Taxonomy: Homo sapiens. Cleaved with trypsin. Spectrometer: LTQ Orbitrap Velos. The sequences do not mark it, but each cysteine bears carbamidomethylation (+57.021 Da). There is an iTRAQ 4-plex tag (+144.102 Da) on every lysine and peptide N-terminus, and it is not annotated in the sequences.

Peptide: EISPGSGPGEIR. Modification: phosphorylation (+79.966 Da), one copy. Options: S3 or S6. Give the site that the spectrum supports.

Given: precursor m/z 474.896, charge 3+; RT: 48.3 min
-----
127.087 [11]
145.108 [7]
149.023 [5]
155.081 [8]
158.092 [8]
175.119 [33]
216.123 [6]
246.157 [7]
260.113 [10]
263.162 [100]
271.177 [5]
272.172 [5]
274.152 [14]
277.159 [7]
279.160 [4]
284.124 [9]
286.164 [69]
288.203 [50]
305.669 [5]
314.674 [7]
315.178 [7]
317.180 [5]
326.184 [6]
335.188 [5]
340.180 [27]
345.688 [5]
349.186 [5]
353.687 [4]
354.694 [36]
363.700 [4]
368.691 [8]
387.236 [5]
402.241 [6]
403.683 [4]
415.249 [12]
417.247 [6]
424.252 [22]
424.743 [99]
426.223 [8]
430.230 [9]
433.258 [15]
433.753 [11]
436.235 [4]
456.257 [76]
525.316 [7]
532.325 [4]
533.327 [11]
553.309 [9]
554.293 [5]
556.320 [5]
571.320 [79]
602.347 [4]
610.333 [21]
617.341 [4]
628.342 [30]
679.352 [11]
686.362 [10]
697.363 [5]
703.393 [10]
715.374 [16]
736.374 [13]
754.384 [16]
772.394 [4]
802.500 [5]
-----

S3, not S6, is consistent with y7 at 715.374 and y8 at 772.394. It is on S3, making the peptide EIS(ph)PGSGPGEIR.

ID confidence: very strong
Marked peaks: 127.087 = int PG-CO | 145.108 = tag ion | 155.081 = int PG | 158.092 = y1-NH3 | 175.119 = y1 | 246.157 = a1 | 271.177 = y2-NH3 | 274.152 = b1 | 277.159 = y5-H2O 2+ | 284.124 = int PGE | 286.164 = y5 2+ | 288.203 = y2 | 305.669 = y6-H2O 2+ | 314.674 = y6 2+ | 349.186 = y7-H2O 2+ | 387.236 = b2 | 417.247 = y3 | 426.223 = y9-H2O 2+ | 456.257 = b3-H3PO4 | 553.309 = b4-H3PO4 | 554.293 = y5-NH3 | 571.320 = y5 | 610.333 = b5-H3PO4 | 628.342 = y6 | 697.363 = b6-H3PO4 | 715.374 = y7 | 754.384 = b7-H3PO4 | 772.394 = y8